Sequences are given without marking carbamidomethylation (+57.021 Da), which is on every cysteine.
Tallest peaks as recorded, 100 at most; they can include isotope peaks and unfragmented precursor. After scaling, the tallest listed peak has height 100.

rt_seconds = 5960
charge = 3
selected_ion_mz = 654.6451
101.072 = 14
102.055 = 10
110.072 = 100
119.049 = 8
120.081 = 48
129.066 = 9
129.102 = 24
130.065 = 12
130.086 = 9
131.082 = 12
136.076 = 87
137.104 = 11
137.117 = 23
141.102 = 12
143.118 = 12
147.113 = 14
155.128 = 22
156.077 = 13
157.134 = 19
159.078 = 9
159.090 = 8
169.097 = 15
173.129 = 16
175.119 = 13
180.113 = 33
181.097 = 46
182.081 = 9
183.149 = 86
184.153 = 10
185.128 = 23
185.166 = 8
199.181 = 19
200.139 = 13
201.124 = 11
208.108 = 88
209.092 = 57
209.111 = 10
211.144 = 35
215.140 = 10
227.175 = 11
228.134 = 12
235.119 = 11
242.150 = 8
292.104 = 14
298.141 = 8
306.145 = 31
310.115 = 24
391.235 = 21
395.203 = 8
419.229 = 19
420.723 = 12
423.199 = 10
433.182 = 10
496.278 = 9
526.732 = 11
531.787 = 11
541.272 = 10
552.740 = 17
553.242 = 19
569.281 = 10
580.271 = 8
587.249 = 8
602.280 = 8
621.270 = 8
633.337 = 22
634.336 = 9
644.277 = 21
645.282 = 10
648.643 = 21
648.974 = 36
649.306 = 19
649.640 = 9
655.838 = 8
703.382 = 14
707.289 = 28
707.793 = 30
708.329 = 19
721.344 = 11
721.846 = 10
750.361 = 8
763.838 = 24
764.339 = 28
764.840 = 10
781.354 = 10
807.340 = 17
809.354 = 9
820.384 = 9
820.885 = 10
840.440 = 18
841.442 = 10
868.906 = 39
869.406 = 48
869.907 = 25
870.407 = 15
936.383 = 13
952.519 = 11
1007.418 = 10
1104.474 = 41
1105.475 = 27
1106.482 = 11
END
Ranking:
- QPPLLGDHPAEYGGPHGGY (prob. 0.99)
Modified residues: none
Elemental formula: C89H124N24O27
Monoisotopic mass: 1960.9068 Da
Error: +3.4 ppm
Cleavages seen: 13 of 18
Organism: Homo sapiens
Stretches of unproven order: Q1-P2, G6-D7, G14-P15, H16-G18
Labelled peaks:
imm H 110.072
b2-H2O 208.108
imm Y 136.076
internal-PL-CO 183.149
b2-NH3 209.092
y17²⁺ isotope 869.406
y11 1104.474
y17²⁺ 868.906
parent-NH3³⁺ 648.974
internal-PL 211.144
b3-NH3 306.145
y14²⁺ isotope 707.793
y15²⁺ isotope 764.339
y14²⁺ 707.289
y11 isotope 1105.475
y17²⁺ 2nd isotope 869.907
y15²⁺ 763.838
internal-GDH 310.115
internal-PLLGDH 633.337
parent-H2O³⁺ 648.643
y7 644.277
internal-LL-CO 199.181
y11²⁺ isotope 553.242
parent-NH3³⁺ isotope 649.306
b14-NH3²⁺ 708.329
b4-NH3 419.229
b8-H2O 840.440
y11²⁺ 552.740
y8 807.340
internal-PA 169.097
y17²⁺ 3rd isotope 870.407
b7-H2O 703.382
a1 101.072
y9 936.383
internal-PA-CO 141.102
b8-H2O²⁺ 420.723
internal-LL 227.175
y11 2nd isotope 1106.482
internal-HP 235.119
b8-H2O isotope 841.442
b11-H2O²⁺ 569.281
y4 433.182
y15²⁺ 2nd isotope 764.840
y16²⁺ isotope 820.885
y7 isotope 645.282
internal-LGDH 423.199
internal-PL-CO isotope 184.153
imm E 102.055
b2-H2O isotope 209.111
y10 1007.418
internal-PLLGDH isotope 634.336
internal-PLLGD 496.278
y16²⁺ 820.384
parent-NH3³⁺ 2nd isotope 649.640
y1 182.081
internal-PAE 298.141
y6 587.249
y12²⁺ 621.270

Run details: Organism(s): Homo sapiens. Sample conditions: material: formalin-fixed paraffin-embedded tumor tissue; clinical group: diffuse large B-cell lymphoma; mixed: patient tumor and super-SILAC cell line standard; extract: tryptic peptides, strong anion exchange fractionation. Ion dissociation was performed by HCD.